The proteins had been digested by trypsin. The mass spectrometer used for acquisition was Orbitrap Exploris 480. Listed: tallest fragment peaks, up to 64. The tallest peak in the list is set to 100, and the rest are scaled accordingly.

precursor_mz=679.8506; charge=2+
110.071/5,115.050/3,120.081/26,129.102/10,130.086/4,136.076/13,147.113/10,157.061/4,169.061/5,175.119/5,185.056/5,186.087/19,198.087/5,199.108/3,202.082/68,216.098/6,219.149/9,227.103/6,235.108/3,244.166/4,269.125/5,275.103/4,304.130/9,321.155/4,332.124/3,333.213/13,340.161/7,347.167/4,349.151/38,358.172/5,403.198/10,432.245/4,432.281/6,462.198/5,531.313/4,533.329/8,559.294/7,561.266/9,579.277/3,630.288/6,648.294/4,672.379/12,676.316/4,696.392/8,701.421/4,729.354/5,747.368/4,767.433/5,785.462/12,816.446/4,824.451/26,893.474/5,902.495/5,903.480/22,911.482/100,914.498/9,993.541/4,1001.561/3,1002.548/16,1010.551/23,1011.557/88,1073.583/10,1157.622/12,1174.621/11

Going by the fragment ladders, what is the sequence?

Precursor neutral mass is 1357.687 Da (m/z 679.8506, charge state 2+).

y ladder as read from the C-terminus, with water plus a proton (19.018) as the base:
y1 147.113: +128.095 = K
y3 333.213: +186.100 = a gap, perhaps S + V
y4 432.281: +99.068 = V
y5 533.329: +101.048 = T
y6 696.392: +163.063 = Y
y7 767.433: +71.041 = A
y8 824.451: +57.018 = G
y9 911.482: +87.031 = S
y10 1010.551: +99.069 = V
y11 1157.622: +147.071 = F
Delta (MH+ - last y): 201.07 = a gap, perhaps N + S

b series from the N-terminal end, starting value H+ (1.007):
b2 202.082: +201.075 = a gap, perhaps N + S
b3 349.151: +147.069 = F

Putting the steps together: <201.075>FVSGAYTV<186.100>K. This is not a full sequence.

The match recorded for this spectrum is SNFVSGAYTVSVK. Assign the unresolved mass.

SN accounts for the 201.075 gap (calc. 201.075).
SV accounts for the 186.100 gap (calc. 186.100).
Peptide mass: 1357.688 Da (calculated).

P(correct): 99%
Marked peaks: 120.081: imm(F); 129.102: y1-H2O; 130.086: y1-NH3; 136.076: imm(Y); 147.113: y1; 185.056: b2-NH3; 198.087: int SGA-H2O; 202.082: b2; 216.098: int SGA; 235.108: int AY; 321.155: a3; 332.124: b3-NH3; 333.213: y3; 349.151: b3; 432.281: y4; 533.329: y5; 696.392: y6; 767.433: y7; 824.451: y8; 893.474: y9-H2O; 911.482: y9; 1010.551: y10; 1157.622: y11